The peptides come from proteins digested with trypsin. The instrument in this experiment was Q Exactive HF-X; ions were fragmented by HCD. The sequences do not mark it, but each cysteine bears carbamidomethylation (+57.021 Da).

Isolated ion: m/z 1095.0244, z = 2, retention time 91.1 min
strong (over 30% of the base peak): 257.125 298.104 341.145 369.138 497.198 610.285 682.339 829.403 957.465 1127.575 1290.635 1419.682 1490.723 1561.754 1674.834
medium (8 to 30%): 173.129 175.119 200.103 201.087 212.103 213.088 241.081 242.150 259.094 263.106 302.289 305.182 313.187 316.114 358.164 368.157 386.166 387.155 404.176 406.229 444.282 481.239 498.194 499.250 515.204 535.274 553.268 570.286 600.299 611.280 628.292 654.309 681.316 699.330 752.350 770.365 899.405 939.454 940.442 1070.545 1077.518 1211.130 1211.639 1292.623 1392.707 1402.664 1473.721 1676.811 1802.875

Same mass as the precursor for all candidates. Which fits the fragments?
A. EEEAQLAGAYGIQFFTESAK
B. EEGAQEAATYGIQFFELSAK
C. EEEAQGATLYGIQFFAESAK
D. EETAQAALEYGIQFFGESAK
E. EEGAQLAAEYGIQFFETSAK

E. Totals of matched b and y ions: 10 for A, 7 for B, 2 for C, 2 for D and 22 for E.

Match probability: 0.99
Matched peaks: 1490.723 = y13, 1561.754 = y14, 1127.575 = y10, 1290.635 = y11, 1419.682 = y12, 610.285 = b6-H2O, 1674.834 = y15, 497.198 = b5-H2O, 682.339 = y6, 957.465 = y8, 829.403 = y7, 369.138 = b4-H2O, 257.125 = internal GAQ, 298.104 = b3-H2O, 535.274 = y5, 406.229 = y4, 386.166 = internal EGAQ, 681.316 = b7-H2O, 515.204 = b5, 241.081 = b2-H2O, 699.330 = b7, 628.292 = b6, 316.114 = b3, 940.442 = y8-NH3, 387.155 = b4, 1070.545 = y9, 242.150 = internal QL, 770.365 = b8, 600.299 = a6, 899.405 = b9, 259.094 = b2, 305.182 = y3, 200.103 = internal AQ, 939.454 = y8-H2O, 313.187 = internal AQL, 1402.664 = y12-NH3, 201.087 = internal AE, 752.350 = b8-H2O, 1802.875 = y16